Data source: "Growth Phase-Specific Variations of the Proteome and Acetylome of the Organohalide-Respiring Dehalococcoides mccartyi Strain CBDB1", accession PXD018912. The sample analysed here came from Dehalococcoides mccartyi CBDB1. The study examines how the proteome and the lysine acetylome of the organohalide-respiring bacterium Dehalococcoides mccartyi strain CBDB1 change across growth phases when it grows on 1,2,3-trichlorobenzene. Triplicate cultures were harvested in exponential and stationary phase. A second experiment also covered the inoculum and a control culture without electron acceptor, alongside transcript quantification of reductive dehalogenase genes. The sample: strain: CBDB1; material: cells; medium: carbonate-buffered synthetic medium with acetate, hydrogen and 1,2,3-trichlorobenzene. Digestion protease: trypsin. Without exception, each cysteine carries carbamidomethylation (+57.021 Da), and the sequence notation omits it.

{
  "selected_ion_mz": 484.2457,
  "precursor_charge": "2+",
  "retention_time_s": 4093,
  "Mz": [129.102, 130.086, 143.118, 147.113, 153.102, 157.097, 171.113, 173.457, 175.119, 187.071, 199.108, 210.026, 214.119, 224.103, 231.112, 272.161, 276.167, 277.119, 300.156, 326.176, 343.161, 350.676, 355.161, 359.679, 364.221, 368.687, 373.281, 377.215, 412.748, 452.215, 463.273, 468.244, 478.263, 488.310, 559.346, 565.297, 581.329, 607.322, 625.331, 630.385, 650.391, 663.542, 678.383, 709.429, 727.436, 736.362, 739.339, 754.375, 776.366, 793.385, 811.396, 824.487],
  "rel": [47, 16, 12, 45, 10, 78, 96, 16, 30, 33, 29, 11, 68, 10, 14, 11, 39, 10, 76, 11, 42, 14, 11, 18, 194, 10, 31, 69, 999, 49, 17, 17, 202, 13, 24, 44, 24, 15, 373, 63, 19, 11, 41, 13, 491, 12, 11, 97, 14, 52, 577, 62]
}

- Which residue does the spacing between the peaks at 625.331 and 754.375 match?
  gap=129.044; residue=glutamate (E); residue mass=129.043

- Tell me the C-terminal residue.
  Residue: arginine (R).

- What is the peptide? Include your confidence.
  (carb)-LGEFTTTR
Est. probability: 0.90
Alternatives: none in contention

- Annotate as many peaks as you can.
  129.102: a1
157.097: b1
175.119: y1
214.119: b2
276.167: y2
343.161: b3
368.687: y6-H2O++
377.215: y3
478.263: y4
607.322: y5-H2O
625.331: y5
736.362: y6-H2O
754.375: y6
811.396: y7

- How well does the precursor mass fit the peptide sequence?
  With a calculated m/z of 484.2458, the error comes to -0.2 ppm.

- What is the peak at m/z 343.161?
  The m/z 343.161 peak is b3, meaning the first 3 residues (LGE), charge 1+.